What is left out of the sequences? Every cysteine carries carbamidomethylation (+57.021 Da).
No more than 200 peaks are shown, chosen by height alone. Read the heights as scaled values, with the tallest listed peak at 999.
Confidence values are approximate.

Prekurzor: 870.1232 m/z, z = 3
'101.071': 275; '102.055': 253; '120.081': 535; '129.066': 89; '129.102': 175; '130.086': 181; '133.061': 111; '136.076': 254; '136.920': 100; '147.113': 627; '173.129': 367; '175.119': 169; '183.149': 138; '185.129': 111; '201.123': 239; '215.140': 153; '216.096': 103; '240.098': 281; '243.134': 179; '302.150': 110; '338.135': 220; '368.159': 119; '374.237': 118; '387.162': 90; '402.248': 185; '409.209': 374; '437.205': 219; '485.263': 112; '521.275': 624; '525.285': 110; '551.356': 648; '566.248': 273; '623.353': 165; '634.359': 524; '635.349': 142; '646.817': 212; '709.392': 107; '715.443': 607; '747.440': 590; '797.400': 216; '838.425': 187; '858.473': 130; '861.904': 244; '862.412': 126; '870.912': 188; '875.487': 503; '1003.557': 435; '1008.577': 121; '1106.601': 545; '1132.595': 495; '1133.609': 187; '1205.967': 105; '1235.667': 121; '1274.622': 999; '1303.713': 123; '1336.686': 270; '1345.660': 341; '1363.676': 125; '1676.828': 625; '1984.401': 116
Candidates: {"[Gln->pyro-Glu]-QPEVESKPIEATALEQQLLM[Oxidation]QVK": "99%"}
Modifications: cyclisation to pyroglutamate on the N-terminus and oxidation on M20 | Monoisotopic mass: 2607.3466 Da | Error: +0.5 ppm | Share of listed intensity explained: 52% | Cleavages seen: 14 of 22 | Protein match: 4E-interacting protein (Tb09.211.2380, Q38DR9) | Position in protein: 348-370 | Precursor neutral mass: 2607.348 Da
Fragment ions: 101.071 is immonium Q | 102.055 is immonium E | 129.102 is y1-H2O | 130.086 is y1-NH3 | 147.113 is y1 | 185.129 is int. AL | 215.140 is int. IE-CO | 243.134 is int. IE | 338.135 is b3 | 374.237 is y3 | 409.209 is a4 | 437.205 is b4 | 521.275 is y4 | 566.248 is b5 | 623.353 is y10++ | 634.359 is y5 | 646.817 is b12++ | 709.392 is y12++ | 747.440 is y6 | 858.473 is y7-NH3 | 875.487 is y7 | 1003.557 is y8 | 1132.595 is y9 | 1274.622 is b12-H2O | 1345.660 is b13-H2O | 1363.676 is b13

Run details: Organism(s): Trypanosoma brucei. Sample conditions: material: cells; time: bloodstream form. For digestion, trypsin was used. Acquisition was done on Q Exactive. The software merged each recognised isotope cluster into one peak at charge 1.